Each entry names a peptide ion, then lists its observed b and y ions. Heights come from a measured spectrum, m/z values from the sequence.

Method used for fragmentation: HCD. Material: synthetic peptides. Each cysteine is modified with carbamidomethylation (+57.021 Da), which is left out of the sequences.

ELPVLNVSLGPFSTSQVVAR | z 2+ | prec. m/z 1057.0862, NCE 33
175.12		11 (y1+)
243.13		13 (b2+)
246.16		10 (y2+)
340.19		12 (b3+)
345.22		8 (y3+)
439.26		16 (b4+)
444.29		4 (y4+)
546.30		1 (y10++)
552.34		7 (b5+)
572.35		3 (y5+)
659.38		5 (y6+)
666.38		4 (b6+)
760.43		6 (y7+)
765.45		4 (b7+)
847.46		10 (y8+)
852.48		2 (b8+)
936.02		2 (y18++)
994.53		3 (y9+)
1091.58		53 (y10+)
1148.61		100 (y11+)
1261.69		28 (y12+)
1348.72		77 (y13+)
1447.79		19 (y14+)
1561.83		27 (y15+)
1674.92		12 (y16+)
1871.04		2 (y18+)

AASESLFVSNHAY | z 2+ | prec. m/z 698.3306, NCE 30
143.08		35 (b2+)
182.08		12 (y1+)
230.11		25 (b3+)
253.12		4 (y2+)
359.16		10 (b4+)
390.18		35 (y3+)
419.20		3 (y7++)
446.19		11 (b5+)
504.22		15 (y4+)
519.26		2 (y9++)
559.27		8 (b6+)
572.28		1 (b11++)
591.25		78 (y5+)
627.29		2 (y11++)
690.32		60 (y6+)
706.34		5 (b7+)
805.41		2 (b8+)
837.39		100 (y7+)
950.47		31 (y8+)
1037.51		45 (y9+)
1143.54		2 (b11+)
1166.55		10 (y10+)
1253.58		16 (y11+)
1324.62		1 (y12+)

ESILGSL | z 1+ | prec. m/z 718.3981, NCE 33
132.10		7 (y1+)
217.08		40 (b2+)
219.13		36 (y2+)
276.16		19 (y3+)
330.17		100 (b3+)
389.24		31 (y4+)
443.25		10 (b4+)

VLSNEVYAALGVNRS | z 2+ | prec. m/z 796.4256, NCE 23
213.16		22 (b2+)
262.15		4 (y2+)
300.19		7 (b3+)
376.19		29 (y3+)
414.23		4 (b4+)
475.26		13 (y4+)
532.28		82 (y5+)
543.28		30 (b5+)
642.35		33 (b6+)
645.37		41 (y6+)
646.83		2 (y12++)
690.35		20 (y13++)
716.40		44 (y7+)
743.90		23 (b14++)
746.89		8 (y14++)
787.44		79 (y8+)
805.41		12 (b7+)
876.45		15 (b8+)
947.48		20 (b9+)
950.51		100 (y9+)
1049.57		36 (y10+)
1060.57		18 (b10+)
1117.59		6 (b11+)
1178.62		9 (y11+)
1216.66		7 (b12+)
1292.66		7 (y12+)
1379.69		21 (y13+)

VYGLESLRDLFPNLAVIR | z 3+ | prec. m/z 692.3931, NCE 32
175.12		11 (y1+)
263.14		6 (b2+)
288.20		2 (y2+)
320.16		8 (b3+)
387.27		4 (y3+)
391.75		10 (y7++)
458.31		7 (y4+)
517.27		3 (b9++)
571.39		7 (y5+)
657.39		3 (y11++)
685.44		9 (y6+)
757.45		21 (y13++)
782.49		27 (y7+)
821.97		17 (y14++)
878.51		10 (y15++)
907.02		100 (y16++)
988.55		30 (y17++)
1033.53		6 (b9+)
1042.64		2 (y9+)
1146.62		5 (b10+)
1293.68		9 (b11+)

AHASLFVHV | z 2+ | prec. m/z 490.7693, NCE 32
118.09		1 (y1+)
209.10		100 (b2+)
255.15		87 (y2+)
280.14		20 (b3+)
354.21		13 (y3+)
367.17		5 (b4+)
432.23		6 (b8++)
455.25		23 (y8++)
480.26		8 (b5+)
501.28		6 (y4+)
614.37		3 (y5+)
627.32		25 (b6+)
701.40		13 (y6+)
726.39		18 (b7+)
772.44		29 (y7+)